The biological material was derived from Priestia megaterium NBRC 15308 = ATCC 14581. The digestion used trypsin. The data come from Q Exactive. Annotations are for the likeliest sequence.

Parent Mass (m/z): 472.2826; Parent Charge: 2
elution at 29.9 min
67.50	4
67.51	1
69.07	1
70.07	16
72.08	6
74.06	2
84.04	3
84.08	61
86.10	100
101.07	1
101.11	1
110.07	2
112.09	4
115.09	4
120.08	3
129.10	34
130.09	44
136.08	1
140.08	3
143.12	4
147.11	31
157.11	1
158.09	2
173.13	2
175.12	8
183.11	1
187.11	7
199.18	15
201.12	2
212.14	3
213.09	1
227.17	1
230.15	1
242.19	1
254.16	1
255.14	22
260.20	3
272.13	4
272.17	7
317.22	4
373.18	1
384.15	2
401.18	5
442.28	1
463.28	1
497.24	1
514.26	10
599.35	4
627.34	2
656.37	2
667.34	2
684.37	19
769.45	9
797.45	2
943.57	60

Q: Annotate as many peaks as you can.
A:
ion	m/z
y1	147.11
y2	260.20
y3	317.22
b2	272.13
b3	401.18
b4	514.26
b5	627.34
b6	684.37
b7	797.45
y1-H2O	129.10
y1-NH3	130.09
y2-H2O	242.19
y7-H2O	769.45
b3-NH3	384.15
b4-NH3	497.24
b6-NH3	667.34
a3	373.18
a5	599.35
a6	656.37
p-H2O²⁺	463.28
internal LL-CO	199.18
internal LL	227.17
immonium E-H2O	84.04
immonium K-NH3	84.08
immonium L/I	86.10
immonium K	101.11
immonium R-NH3	112.09

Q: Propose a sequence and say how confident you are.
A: RDELLGLK 99%

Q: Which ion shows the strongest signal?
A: The annotation at m/z 86.10 is immonium L/I, which stands for the immonium ion of leucine or isoleucine.

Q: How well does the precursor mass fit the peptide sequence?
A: That is an error of +0.9 ppm, since the calculated m/z is 472.2822.

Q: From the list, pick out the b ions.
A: b2, b3, b4, b5, b6 and b7.

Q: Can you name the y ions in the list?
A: y1, y2 and y3.